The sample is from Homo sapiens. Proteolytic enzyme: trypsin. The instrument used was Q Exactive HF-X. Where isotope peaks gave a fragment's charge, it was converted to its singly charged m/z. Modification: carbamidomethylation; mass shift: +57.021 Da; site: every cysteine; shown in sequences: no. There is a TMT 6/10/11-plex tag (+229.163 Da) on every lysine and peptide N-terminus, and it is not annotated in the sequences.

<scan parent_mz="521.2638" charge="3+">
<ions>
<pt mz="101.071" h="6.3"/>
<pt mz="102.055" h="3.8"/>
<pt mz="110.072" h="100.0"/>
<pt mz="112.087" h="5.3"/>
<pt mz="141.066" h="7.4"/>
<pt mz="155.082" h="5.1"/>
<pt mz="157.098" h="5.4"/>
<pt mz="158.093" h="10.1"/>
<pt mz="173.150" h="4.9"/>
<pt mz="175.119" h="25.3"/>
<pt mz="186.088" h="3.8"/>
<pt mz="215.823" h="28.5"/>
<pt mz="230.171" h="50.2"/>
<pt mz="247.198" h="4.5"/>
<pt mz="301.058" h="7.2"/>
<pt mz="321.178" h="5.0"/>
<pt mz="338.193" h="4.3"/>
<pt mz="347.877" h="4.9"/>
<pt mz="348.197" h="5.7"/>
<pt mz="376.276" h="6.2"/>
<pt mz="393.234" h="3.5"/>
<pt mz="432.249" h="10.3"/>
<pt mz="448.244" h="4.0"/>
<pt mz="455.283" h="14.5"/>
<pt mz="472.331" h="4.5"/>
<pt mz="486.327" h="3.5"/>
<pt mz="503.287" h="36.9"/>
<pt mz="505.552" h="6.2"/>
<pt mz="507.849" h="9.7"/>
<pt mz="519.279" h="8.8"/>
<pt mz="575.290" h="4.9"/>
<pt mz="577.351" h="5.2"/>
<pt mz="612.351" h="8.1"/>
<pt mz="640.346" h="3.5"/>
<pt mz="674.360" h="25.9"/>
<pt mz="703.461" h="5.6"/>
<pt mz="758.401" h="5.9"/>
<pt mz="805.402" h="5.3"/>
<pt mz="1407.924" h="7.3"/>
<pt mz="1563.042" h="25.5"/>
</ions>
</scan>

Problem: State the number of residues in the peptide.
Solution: It contains 13 residues.

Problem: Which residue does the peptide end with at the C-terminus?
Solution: Arginine, i.e. R.

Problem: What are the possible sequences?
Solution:
- M(+15.99)AAHTMGNATVGR (0.99)

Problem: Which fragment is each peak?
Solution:
mz,ion
110.07,imm H
230.17,tag ion
674.36,y(7)+
175.12,y(1)+
455.28,b(3)-CH4SO+
158.09,y(1)-NH3+
519.28,b(3)+
157.10,internal VG
112.09,imm R-NH3
805.40,y(8)+
448.24,b(2)+
186.09,internal NA